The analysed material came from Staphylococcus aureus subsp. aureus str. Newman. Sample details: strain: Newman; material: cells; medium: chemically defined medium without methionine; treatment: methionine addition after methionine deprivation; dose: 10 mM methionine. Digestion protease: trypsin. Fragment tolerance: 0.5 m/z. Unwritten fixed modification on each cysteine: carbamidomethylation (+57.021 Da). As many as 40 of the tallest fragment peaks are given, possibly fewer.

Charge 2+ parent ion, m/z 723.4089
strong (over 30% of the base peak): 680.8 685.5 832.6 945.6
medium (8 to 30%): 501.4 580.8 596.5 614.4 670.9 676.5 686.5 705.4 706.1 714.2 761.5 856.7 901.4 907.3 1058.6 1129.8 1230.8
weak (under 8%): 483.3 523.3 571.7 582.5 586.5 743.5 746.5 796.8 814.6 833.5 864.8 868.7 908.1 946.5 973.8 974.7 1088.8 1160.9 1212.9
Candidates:
#1 SKTAIIFPGQGAQK	99%
Mods: none | Formula: C65H108N18O19 | Error: -0.4 ppm | Intensity explained: 58% | Bond coverage: 6 of 13 | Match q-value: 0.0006 | Neutral mass: 1444.803 Da | Order taken from the database: S1-K2, P8-K14
Annotation: 483.3 (b5-H2O), 501.4 (b5), 596.5 (b6-H2O), 614.4 (b6), 670.9 (y13-H2O++), 685.5 (y7), 686.5 (y7 13C), 714.2 (parent-H2O++), 743.5 (b7-H2O), 761.5 (b7), 814.6 (y8-H2O), 832.6 (y8), 833.5 (y8 13C), 945.6 (y9), 946.5 (y9 13C), 1058.6 (y10), 1129.8 (y11), 1212.9 (y12-H2O), 1230.8 (y12)